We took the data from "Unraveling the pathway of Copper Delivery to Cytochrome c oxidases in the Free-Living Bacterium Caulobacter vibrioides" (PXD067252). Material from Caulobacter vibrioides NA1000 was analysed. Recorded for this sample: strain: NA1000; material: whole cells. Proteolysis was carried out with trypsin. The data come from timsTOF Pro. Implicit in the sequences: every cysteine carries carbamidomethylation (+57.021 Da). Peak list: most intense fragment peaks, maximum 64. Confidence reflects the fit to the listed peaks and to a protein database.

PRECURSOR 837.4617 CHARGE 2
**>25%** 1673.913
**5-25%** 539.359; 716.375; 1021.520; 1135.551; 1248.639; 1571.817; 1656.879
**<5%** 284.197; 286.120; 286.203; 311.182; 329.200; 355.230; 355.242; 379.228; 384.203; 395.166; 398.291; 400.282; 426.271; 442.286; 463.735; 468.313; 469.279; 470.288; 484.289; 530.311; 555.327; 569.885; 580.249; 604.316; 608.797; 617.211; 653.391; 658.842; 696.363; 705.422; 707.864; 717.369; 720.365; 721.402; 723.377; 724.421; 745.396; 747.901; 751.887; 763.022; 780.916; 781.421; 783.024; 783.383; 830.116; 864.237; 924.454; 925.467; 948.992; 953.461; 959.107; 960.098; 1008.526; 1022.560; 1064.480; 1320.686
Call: LAVAALNPHAGEGGALGR
Assignment confidence: 99%
Competing matches: -
Elemental formula: C72H120N24O22
Calculated mass: 1672.9009 Da
Precursor error: +4.7 ppm
Explained intensity: 62%
Bonds covered: 10 of 17
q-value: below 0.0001
From protein: 4-hydroxythreonine-4-phosphate dehydrogenase (pdxA, Q9A7N4)
Organism: Caulobacter vibrioides
Order not shown by the fragments: H9-A10, G11-E12, G13-R18
Labelled peaks:
284.20: b_3
355.23: b_4
395.17: int. HAGE
426.27: b_5
530.31: y_6
539.36: b_6
653.39: b_7
716.38: y_8
745.40: y_16(2+)
780.92: y_17(2+)
781.42: y_17(2+) M+1
924.45: y_10
1021.52: y_11
1135.55: y_12
1248.64: y_13
1673.91: prec